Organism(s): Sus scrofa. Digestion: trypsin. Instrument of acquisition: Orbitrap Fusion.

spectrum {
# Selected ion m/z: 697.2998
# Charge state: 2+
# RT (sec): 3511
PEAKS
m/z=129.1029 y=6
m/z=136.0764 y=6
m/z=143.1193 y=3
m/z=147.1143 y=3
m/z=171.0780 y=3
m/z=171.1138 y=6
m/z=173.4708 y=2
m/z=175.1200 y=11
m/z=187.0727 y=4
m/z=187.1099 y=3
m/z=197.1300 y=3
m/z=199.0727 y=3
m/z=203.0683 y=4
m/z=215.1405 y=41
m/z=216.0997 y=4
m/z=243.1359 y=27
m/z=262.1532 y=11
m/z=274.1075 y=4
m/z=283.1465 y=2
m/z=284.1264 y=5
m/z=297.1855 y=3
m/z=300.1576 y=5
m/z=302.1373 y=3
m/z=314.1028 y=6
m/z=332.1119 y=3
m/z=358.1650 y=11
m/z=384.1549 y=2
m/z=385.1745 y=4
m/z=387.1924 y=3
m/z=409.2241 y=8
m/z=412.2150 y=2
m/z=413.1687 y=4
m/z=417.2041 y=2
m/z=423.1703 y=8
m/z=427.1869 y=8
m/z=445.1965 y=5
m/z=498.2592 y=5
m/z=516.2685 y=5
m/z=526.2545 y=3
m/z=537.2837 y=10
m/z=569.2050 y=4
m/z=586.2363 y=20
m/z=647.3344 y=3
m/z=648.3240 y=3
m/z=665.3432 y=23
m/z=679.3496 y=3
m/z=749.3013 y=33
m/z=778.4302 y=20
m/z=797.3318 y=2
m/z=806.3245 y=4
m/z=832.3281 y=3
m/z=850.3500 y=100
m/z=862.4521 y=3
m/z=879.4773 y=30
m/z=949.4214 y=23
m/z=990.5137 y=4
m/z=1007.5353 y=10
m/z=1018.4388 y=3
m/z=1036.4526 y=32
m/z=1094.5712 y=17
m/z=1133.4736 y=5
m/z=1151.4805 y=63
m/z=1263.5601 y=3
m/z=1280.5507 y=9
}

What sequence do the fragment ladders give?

The neutral mass is 1392.585 Da for the 2+ precursor at m/z 697.2998.

The y ladder begins at 19.018 (water plus a proton) and is read from the C-terminus:
y1 175.1200: +156.1022 = R
y2 262.1532: +87.0332 = S
y3 423.1703: +161.0171 = C(+58.01)
y4 586.2363: +163.0660 = Y
y5 749.3013: +163.0650 = Y
y6 850.3500: +101.0487 = T
y7 949.4214: +99.0714 = V
y8 1036.4526: +87.0312 = S
y9 1151.4805: +115.0279 = D
What remains between the final y ion and the whole peptide (MH+)? 242.11 = a gap consistent with E + L/I, or N + Q

Beginning at a proton (1.007), read the b ions from the N-terminus:
b2 243.1359: +242.1286 = a gap consistent with E + L/I, or K + N
b3 358.1650: +115.0291 = D
b4 445.1965: +87.0315 = S

Combined: [242.1286]DSVTYYC(+58.01)SR. These steps give only the mass of each gap.

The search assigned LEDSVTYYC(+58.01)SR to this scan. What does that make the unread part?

- LE: calculated 242.127, observed 242.1286
Calculated mass 1392.587 Da; observed 1392.585 Da.

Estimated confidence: firm
Identified fragments: 175.1200 (y1+ +R), 262.1532 (y2+ +S), 423.1703 (y3+ +C(+58.01)), 586.2363 (y4+ +Y), 749.3013 (y5+ +Y), 850.3500 (y6+ +T), 949.4214 (y7+ +V), 1036.4526 (y8+ +S), 1151.4805 (y9+ +D), 243.1359 (b2+ +LE), 358.1650 (b3+ +D), 445.1965 (b4+ +S), 569.2050 (y4-NH3+), 1018.4388 (y8-H2O+), 1133.4736 (y9-H2O+), 427.1869 (b4-H2O+), 526.2545 (b5-H2O+), 215.1405 (a2+), 417.2041 (a4+), 187.1099 (int. SV), 203.0683 (int. DS), 284.1264 (int. DSV-H2O), 302.1373 (int. DSV), 314.1028 (int. EDS-H2O), 332.1119 (int. EDS), 136.0764 (immonium Y)
Looks chimeric with: LGESQTLQQFSR (2+), giving 171.1138 (b2+), 300.1576 (b3+), 387.1924 (b4+), 409.2241 (y3+), 537.2837 (y4+), 665.3432 (y5+), 778.4302 (y6+), 879.4773 (y7+), 1007.5353 (y8+), 1094.5712 (y9+)